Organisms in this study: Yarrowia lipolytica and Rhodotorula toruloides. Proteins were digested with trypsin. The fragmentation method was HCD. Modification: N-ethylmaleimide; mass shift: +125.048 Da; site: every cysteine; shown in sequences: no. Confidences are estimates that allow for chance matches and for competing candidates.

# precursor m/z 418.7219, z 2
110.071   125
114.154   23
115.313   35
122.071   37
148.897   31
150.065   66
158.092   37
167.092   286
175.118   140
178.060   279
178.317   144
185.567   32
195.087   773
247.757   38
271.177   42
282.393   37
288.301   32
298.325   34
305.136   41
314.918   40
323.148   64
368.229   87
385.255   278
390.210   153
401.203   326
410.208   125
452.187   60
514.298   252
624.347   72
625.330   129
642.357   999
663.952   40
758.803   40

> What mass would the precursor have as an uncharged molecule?
The expression (m/z − 1.00728) × 2 evaluates to 835.429 Da.

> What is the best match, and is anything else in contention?
GHQEPLR, probability 99%

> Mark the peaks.
mz,ion
110.071,imm. H
158.092,y1-NH3
167.092,a2
175.118,y1
195.087,b2
271.177,y2-NH3
305.136,b3-H2O
323.148,b3
368.229,y3-NH3
385.255,y3
390.210,y6++
410.208,prec-NH3++
452.187,b4
514.298,y4
624.347,y5-H2O
625.330,y5-NH3
642.357,y5